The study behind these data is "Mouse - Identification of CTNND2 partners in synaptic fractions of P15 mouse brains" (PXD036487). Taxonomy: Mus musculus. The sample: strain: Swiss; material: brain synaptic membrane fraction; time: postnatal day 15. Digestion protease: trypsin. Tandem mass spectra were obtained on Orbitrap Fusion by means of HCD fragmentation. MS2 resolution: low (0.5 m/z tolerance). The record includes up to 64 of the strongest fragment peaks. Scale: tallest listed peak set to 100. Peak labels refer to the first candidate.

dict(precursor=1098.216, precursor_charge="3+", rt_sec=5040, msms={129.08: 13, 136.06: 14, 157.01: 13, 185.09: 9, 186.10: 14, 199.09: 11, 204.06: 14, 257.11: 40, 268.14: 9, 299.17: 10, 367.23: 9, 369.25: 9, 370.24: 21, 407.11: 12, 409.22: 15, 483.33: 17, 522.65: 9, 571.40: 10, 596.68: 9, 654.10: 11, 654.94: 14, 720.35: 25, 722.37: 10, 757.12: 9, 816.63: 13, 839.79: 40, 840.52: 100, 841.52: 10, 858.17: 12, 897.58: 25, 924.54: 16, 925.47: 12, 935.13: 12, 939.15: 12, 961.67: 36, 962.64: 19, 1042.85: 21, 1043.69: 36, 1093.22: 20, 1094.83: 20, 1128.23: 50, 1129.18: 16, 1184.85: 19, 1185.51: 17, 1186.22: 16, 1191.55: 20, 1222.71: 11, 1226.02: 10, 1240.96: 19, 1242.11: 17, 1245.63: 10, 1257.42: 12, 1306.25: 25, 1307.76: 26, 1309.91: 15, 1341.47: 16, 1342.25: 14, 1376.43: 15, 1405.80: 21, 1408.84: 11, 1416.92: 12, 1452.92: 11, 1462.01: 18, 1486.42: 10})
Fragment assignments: 409.22 [y3 +YAR], 720.35 [y6 +PVD], 839.79 [y16²⁺], 897.58 [y17²⁺ +D], 961.67 [y19²⁺ +GA], 1042.85 [y20²⁺ +Y], 1128.23 [y22²⁺ +AV], 1184.85 [y23²⁺ +L], 1240.96 [y24²⁺ +L], 1341.47 [y26²⁺ +AE], 1405.80 [y27²⁺ +Q[+0.9840]], 129.08 [b2 +AG], 257.11 [b3 +Q], 370.24 [b4 +I], 483.33 [b5 +L], 1376.43 [b28-H2O²⁺], 136.06 [Imm-Y]
Putative IDs: {"AGQILQ[+0.9840]AELLAVYGADPGTQDSSGKTPVDYAR": "20%", "AGQILQAELLAVYGADPGTQ[+0.9840]DSSGKTPVDYAR": "20%", "other": "60%"}
The doubt is over which residue is modified.
Neutral mass: 3291.626 Da